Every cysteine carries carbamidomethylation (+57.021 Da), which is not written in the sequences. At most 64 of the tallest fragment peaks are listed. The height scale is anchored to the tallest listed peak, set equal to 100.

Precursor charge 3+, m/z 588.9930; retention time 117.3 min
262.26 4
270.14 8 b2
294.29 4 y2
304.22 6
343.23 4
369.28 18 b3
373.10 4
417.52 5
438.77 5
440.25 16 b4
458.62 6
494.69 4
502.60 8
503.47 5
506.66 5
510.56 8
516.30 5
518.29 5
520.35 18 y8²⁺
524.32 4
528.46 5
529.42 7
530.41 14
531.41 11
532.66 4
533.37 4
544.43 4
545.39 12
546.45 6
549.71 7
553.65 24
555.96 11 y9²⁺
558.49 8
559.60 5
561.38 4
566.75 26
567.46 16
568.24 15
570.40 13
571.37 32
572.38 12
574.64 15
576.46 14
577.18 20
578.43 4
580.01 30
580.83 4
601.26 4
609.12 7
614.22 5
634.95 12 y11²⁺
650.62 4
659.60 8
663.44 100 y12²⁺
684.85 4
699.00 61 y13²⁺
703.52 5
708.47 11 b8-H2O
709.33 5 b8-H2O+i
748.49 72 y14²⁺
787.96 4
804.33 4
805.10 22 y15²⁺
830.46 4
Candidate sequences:
- [Carbamyl]-LIVAGASAYPRTIDFK | probable, 85%
- anything else | outside chance, 15%
Calculated monoisotopic mass: 1763.9570 Da; Intensity explained: 45%; Stretches of unproven order: A6-S7, Y9-D14, F15-K16

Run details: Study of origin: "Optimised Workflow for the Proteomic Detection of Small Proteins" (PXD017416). The sample under study is from Bacillus subtilis subsp. subtilis str. 168. It compares small protein enrichment on small-pore solid phase material, alternative proteases to trypsin (Lys-C, Arg-C, chymotrypsin) and a proteogenomic search database, and applies the protocol to cells grown under 14 conditions. Recorded for this sample: strain: 168 trp+; material: cells; extract: Lys-C digest; method: LTQ Orbitrap Elite, CID. Proteins were digested with trypsin. Fragmentation by CID. Fragments were measured at unit resolution, so match them within 0.5 m/z.